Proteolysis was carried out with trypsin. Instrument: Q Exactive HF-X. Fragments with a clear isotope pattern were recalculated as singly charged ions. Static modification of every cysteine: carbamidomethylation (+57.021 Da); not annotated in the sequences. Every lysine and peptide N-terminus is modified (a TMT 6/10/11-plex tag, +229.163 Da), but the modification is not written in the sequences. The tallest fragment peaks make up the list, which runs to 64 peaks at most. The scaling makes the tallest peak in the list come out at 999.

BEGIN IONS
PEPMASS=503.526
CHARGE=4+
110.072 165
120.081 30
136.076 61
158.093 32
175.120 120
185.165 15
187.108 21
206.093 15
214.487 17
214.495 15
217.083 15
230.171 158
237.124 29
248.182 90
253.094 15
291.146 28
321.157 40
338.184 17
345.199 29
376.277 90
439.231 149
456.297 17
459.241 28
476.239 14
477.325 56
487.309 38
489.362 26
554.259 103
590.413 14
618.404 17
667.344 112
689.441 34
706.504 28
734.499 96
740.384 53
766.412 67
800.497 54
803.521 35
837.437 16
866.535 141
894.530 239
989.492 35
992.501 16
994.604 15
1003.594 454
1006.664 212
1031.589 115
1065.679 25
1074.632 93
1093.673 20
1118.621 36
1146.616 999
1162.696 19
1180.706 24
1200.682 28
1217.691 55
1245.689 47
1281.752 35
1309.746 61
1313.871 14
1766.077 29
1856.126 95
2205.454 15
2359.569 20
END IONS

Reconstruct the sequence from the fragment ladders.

For precursor m/z 503.526 and charge 4+: neutral mass 2010.075 Da.

y ladder, read from the C-terminal end, beginning with water plus a proton (19.018):
y1 175.120: +156.102 = R
y2 338.184: +163.064 = Y
y3 439.231: +101.047 = T
y4 554.259: +115.028 = D
y5 667.344: +113.085 = L/I
y6 766.412: +99.068 = V
MH+ - last y ion: 1244.67 = a gap of unknown composition

The b ions, taken from the N-terminus, build up from a proton (1.007):
b2 734.499: +733.492 = a gap that fits F + K(+229.16), after taking off the terminal +229.16 (order open)
b3 894.530: +160.031 = C(+57.02)
b4 1031.589: +137.059 = H
b5 1146.616: +115.027 = D
b6 1245.689: +99.073 = V

That gives <gap 733.492>CHDVVLDTYR; these steps do not settle the rest. L = Leu or Ile.

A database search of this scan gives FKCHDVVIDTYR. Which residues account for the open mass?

[+229.1629]-FK[+229.1629] weighs 733.489, for the gap of 733.492.
Whole peptide: calculated 2010.076 Da, measured 2010.075.

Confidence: 0.99
Annotated peaks:
- y1, 175.120
- y2, 338.184
- y3, 439.231
- y4, 554.259
- y5, 667.344
- y6, 766.412
- b2, 734.499
- b3, 894.530
- b4, 1031.589
- b5, 1146.616
- b6, 1245.689
- y1-NH3, 158.093
- y2-NH3, 321.157
- a2, 706.504
- a3, 866.535
- a4, 1003.594
- a5, 1118.621
- a6, 1217.691
- internal DT, 217.083
- internal HD, 253.094
- immonium H, 110.072
- immonium F, 120.081
- immonium Y, 136.076
- intact tag, 230.171